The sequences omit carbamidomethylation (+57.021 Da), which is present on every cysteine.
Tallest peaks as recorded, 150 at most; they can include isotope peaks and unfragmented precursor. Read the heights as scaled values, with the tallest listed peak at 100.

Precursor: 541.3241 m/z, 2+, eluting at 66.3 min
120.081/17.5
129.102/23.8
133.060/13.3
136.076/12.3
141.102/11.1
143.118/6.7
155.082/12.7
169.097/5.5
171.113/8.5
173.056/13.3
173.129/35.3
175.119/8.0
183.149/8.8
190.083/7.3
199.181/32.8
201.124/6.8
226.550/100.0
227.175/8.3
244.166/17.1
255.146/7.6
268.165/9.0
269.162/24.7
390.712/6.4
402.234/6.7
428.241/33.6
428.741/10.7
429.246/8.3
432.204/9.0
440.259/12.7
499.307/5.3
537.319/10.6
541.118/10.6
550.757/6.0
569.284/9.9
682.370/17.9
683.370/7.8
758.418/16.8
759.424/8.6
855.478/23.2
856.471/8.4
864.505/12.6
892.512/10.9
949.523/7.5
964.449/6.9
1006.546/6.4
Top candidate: ILPGLWSAPK
Match confidence: favoured
Alternative assignments: IIPGLWSAPK (outside chance)
Precursor neutral mass: 1080.634 Da
Peak assignments (top candidate): 129.102 -> y1-H2O; 199.181 -> a2; 227.175 -> b2; 244.166 -> y2; 268.165 -> internal LPG; 402.234 -> y4; 428.241 -> y8++; 428.741 -> y8++ iso1; 429.246 -> y8++ iso2; 758.418 -> y7; 759.424 -> y7 iso1; 855.478 -> y8

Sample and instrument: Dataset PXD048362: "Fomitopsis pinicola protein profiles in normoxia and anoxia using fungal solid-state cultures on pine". Sample from Fomitopsis pinicola. Proteins were subjected to digestion with trypsin. Measured on Orbitrap Exploris 480.